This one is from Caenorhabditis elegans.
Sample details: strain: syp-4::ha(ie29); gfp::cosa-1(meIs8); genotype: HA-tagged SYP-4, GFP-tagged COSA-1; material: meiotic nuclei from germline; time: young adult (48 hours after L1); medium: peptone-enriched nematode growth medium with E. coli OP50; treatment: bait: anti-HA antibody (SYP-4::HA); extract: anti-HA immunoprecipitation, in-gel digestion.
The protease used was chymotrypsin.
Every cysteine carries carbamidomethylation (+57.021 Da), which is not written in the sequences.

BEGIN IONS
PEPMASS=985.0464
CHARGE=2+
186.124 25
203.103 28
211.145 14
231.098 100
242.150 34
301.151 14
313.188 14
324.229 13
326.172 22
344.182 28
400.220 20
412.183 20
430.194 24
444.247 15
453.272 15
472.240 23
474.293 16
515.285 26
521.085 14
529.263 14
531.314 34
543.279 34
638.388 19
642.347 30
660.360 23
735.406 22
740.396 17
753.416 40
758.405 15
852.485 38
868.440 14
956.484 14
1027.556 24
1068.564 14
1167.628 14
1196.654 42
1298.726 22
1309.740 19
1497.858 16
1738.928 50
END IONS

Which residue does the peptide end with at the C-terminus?
Residue: leucine or isoleucine (L/I).

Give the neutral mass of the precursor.
Evaluating 2 × (m/z − 1.00728) gives 1968.078 Da.

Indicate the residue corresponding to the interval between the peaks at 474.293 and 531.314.
A gap of 57.021 fits glycine (G), residue mass 57.021.

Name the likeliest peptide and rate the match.
TEIQAKSIDPLLEGKDVL
Probability correct: 0.99

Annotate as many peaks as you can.
186.124: int GK; 203.103: a(2)+; 211.145: int PL; 231.098: b(2)+; 242.150: int IQ; 301.151: int GKD; 313.188: int IQA; 324.229: int PLL; 326.172: b(3)-H2O+; 344.182: b(3)+; 400.220: int GKDV; 430.194: int EGKD; 444.247: a(4)+; 453.272: int PLLE; 472.240: b(4)+; 474.293: y(4)+; 515.285: a(5)+; 531.314: y(5)+; 543.279: b(5)+; 638.388: int PLLEGK; 642.347: y(6)-H2O+; 660.360: y(6)+; 740.396: b(7)-H2O+; 758.405: b(7)+; 1196.654: b(11)+; 1298.726: y(12)+; 1309.740: b(12)+; 1497.858: y(14)+; 1738.928: b(16)+

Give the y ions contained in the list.
y4, y5, y6, y12 and y14.

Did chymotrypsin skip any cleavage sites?
2 found, after L11 and L12.

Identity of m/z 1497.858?
m/z: 1497.858 | Ion: y(14)+ | Description: the last 14 residues (AKSIDPLLEGKDVL), charge 1+